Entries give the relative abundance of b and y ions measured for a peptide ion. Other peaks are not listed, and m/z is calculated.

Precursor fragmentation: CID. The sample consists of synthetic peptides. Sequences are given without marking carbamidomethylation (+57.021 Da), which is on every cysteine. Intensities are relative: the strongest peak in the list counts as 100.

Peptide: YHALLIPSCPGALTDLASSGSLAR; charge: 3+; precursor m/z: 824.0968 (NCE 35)
246.156=2 y2
301.130=2 b2
359.240=3 y3
372.167=2 b3
446.272=10 y4
485.251=3 b4
503.294=33 y5
528.271=1 b9^2
539.280=1 y11^2
590.326=26 y6
595.822=2 y12^2
598.335=9 b5
605.308=2 b11^2
631.341=3 y13^2
640.826=9 b12^2
659.852=1 y14^2
677.358=56 y7
697.368=9 b13^2
708.378=17 y15^2
711.419=56 b6
748.395=62 y8
788.393=6 y16^2
805.406=25 b15^2
808.472=2 b7
831.909=1 y17^2
861.479=33 y9
880.436=100 y18^2
895.504=3 b8
897.466=76 b17^2
936.978=6 y19^2
940.982=38 b18^2
976.506=24 y10
984.498=42 b19^2
993.520=5 y20^2
1013.009=12 b20^2
1050.062=2 y21^2
1055.534=13 b9
1056.525=21 b21^2
1077.553=25 y11
1085.580=3 y22^2
1113.067=17 b22^2
1148.586=16 b23^2
1152.587=1 b10
1190.638=7 y12
1280.646=3 b12
1393.730=2 b13
1415.749=4 y15

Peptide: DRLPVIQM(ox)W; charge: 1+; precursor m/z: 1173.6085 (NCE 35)
385.219=1 b3
581.341=2 b5
694.425=2 b6
789.396=7 y6
822.483=3 b7
902.480=4 y7
969.519=7 b8
1058.582=100 y8

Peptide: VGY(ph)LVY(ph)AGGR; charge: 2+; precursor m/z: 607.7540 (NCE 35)
175.119=16 y1
232.140=5 y2
289.162=22 y3
302.118=1 y5^2
351.652=2 y6^2
360.199=48 y4
400.127=71 b3
408.194=4 y7^2
513.211=77 b4
529.709=21 y8^2
558.220=58 y9^2
603.229=47 y5
612.279=2 b5
702.297=72 y6
815.381=100 y7
855.309=31 b6
926.346=16 b7
983.368=4 b8
1040.389=8 b9
1058.411=11 y8
1115.432=6 y9

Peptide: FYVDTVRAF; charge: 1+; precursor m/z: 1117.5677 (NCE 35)
393.224=3 y3
410.207=3 b3
492.293=6 y4
525.234=4 b4
593.341=100 y5
626.282=4 b5
708.367=7 y6
725.350=5 b6
807.436=2 y7
881.452=52 b7
952.489=28 b8
970.499=39 y8

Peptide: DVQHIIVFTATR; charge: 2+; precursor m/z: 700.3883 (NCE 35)
215.103=1 b2
343.161=2 b3
347.204=2 y3
448.251=8 y4
480.220=25 b4
529.311=26 y9^2
593.304=53 b5
595.320=23 y5
642.875=12 y11^2
694.388=22 y6
706.388=5 b6
805.457=12 b7
807.472=100 y7
920.556=42 y8
952.525=6 b8
1053.573=2 b9
1057.615=25 y9
1185.674=2 y10

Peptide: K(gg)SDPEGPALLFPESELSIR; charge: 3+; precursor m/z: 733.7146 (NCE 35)
288.203=1 y2
330.177=3 b2
375.235=6 y3
445.204=4 b3
448.709=6 b8^2
465.748=35 y8^2
488.319=4 y4
505.251=23 b9^2
539.282=36 y9^2
542.257=2 b4
561.793=36 b10^2
595.824=4 y10^2
617.362=4 y5
635.327=73 b11^2
652.366=4 y11^2
671.299=4 b5
683.854=4 b12^2
704.394=7 y6
764.922=2 y14^2
791.891=3 b14^2
825.374=2 b7
833.436=4 y7
856.412=3 b15^2
877.970=3 y16^2
896.411=5 b8
912.954=5 b16^2
930.489=100 y8
956.470=3 b17^2
1009.495=7 b9
1013.012=4 b18^2
1077.557=29 y9
1122.579=11 b10
1190.642=7 y10
1269.647=10 b11

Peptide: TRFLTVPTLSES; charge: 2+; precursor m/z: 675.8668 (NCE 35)
322.124=3 y3
435.209=1 y4
515.308=3 b9^2
518.309=4 b4
558.824=2 b10^2
619.356=7 b5
623.346=11 b11^2
633.309=87 y6
718.425=100 b6
732.377=6 y7
833.425=3 y8
916.525=4 b8
1029.609=14 b9
1093.578=2 y10
1116.641=6 b10

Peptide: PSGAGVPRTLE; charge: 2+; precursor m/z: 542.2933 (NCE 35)
185.092=5 b2
242.114=6 b3
313.151=9 b4
362.192=1 y3
370.172=5 b5
412.225=1 b9^2
469.241=44 b6
493.767=2 y10^2
518.293=2 y4
615.346=100 y5
714.414=9 y6
722.394=1 b8
771.436=33 y7
842.473=6 y8
899.495=27 y9
936.526=4 b10
986.527=16 y10

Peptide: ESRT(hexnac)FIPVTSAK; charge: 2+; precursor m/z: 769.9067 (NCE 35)
305.182=9 y3
373.183=1 b3
406.230=21 y4
505.298=1 y5
567.295=3 b8^2
602.351=89 y6
677.310=3 b4
696.854=2 b11^2
705.385=100 y11^2
715.435=2 y7
824.378=3 b5
862.503=4 y8
937.463=79 b6
1034.515=2 b7
1133.584=24 b8
1234.631=15 b9
1321.663=10 b10
1322.731=7 y10
1392.701=23 b11

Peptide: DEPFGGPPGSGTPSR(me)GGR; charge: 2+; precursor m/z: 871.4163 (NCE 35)
546.311=1 y5
570.299=5 y12^2
598.810=3 y13^2
627.321=2 y14^2
643.363=2 y6
700.855=3 y15^2
727.339=3 b15^2
749.381=72 y16^2
784.360=1 b17^2
813.903=100 y17^2
854.368=6 b9

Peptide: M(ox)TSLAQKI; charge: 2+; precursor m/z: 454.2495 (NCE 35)
249.090=100 b2
260.197=88 y2
330.208=62 y6^2
380.732=62 y7^2
388.255=88 y3
459.293=25 y4
520.244=25 b5
572.377=38 y5
648.302=62 b6
659.409=100 y6
776.397=38 b7